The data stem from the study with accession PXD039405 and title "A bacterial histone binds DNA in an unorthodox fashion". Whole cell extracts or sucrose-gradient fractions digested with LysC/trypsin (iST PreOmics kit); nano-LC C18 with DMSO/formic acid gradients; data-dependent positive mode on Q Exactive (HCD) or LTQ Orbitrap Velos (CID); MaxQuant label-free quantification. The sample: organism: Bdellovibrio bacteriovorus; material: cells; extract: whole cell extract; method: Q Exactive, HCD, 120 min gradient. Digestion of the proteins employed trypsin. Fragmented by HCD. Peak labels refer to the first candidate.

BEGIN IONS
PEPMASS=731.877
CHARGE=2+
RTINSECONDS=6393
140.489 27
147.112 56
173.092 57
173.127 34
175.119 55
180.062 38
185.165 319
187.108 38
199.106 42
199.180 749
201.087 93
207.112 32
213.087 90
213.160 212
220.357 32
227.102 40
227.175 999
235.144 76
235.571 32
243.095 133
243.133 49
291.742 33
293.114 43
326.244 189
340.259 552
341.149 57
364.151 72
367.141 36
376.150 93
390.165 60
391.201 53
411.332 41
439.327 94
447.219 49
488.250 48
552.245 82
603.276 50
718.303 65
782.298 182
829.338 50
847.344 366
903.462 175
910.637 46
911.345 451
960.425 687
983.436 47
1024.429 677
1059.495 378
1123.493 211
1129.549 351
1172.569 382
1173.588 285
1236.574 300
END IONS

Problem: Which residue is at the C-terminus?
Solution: Arginine, symbol R.

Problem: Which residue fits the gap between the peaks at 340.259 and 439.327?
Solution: Taking the difference yields 99.068, in agreement with valine (V), residue mass 99.068.

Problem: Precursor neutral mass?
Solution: 1461.739 Da, the result of (m/z minus 1.00728) times 2.

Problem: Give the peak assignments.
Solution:
- 175.12: y(1) +R
- 552.25: y(4) +ETM[Oxidation]
- 782.30: y(6) +DD
- 911.35: y(7) +E
- 1024.43: y(8) +I
- 1123.49: y(9) +V
- 1236.57: y(10) +L
- 227.18: b(2) +II
- 340.26: b(3) +L
- 439.33: b(4) +V
- 488.25: y(4)-CH4SO
- 603.28: y(5)-CH4SO
- 718.30: y(6)-CH4SO
- 847.34: y(7)-CH4SO
- 960.43: y(8)-CH4SO
- 1059.50: y(9)-CH4SO
- 199.18: a(2)
- 411.33: a(4)
- 185.17: internal LV-CO
- 213.16: internal LV
- 243.13: internal IE
- 326.24: internal ILV

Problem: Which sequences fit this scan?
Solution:
  IILVIEDDETM[Oxidation]R (0.99)